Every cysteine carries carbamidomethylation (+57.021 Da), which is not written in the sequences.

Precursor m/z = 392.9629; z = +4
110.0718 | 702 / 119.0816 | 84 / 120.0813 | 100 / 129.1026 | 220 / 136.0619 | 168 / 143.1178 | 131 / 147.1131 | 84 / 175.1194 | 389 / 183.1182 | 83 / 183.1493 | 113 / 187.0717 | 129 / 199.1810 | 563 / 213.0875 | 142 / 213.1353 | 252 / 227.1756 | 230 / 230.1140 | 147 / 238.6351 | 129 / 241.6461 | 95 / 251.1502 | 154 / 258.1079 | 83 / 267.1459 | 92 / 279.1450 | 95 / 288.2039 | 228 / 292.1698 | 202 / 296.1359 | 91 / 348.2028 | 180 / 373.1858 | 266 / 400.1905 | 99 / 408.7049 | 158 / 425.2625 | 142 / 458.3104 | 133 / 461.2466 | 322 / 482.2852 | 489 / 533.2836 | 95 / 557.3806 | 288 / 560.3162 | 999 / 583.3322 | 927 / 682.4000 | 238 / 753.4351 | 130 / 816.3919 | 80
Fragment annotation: 175.12 = y1 +R | 288.20 = y2 +I | 425.26 = y3 +H | 213.14 = y3^2 | 482.29 = y4 +G | 241.65 = y4^2 | 583.33 = y5 +T | 292.17 = y5^2 | 682.40 = y6 +V | 753.44 = y7 +A | 348.20 = b3 +PIH | 238.64 = b4^2 +Q | 533.28 = b5 +G | 267.15 = b5^2 | 373.19 = b7^2 +PD | 408.70 = b8^2 +A | 461.25 = y9-H2O^2 | 400.19 = b8-NH3^2 | 183.15 = a2 | 187.07 = int. DA | 213.09 = int. PD | 251.15 = int. IH | 258.11 = int. DAA | 296.14 = int. TGH | 110.07 = H immonium
Best candidate: PIHQGPDAAVTGHIR, probability 0.99
Elemental formula: C68H109N23O20 | Calculated monoisotopic mass: 1567.8219 Da | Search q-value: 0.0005 | Protein: Coatomer subunit beta (COPB1, P53618) | Location: 914-928 | Taxon: Homo sapiens | Measured neutral mass: 1567.822 Da | Order not shown by the fragments: P1-H3, P6-D7

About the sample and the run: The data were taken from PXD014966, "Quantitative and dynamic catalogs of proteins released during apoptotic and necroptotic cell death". Sampled organism(s): Homo sapiens. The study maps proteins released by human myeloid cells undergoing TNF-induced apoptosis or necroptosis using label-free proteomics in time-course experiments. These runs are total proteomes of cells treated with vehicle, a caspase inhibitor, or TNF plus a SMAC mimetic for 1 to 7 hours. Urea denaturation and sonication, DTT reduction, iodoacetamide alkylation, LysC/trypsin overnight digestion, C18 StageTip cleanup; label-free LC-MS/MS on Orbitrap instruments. Experimental condition: treatment: vehicle (DMSO); time: 7 h; method: label-free. Cleavage enzyme: trypsin. Fragmentation type: HCD.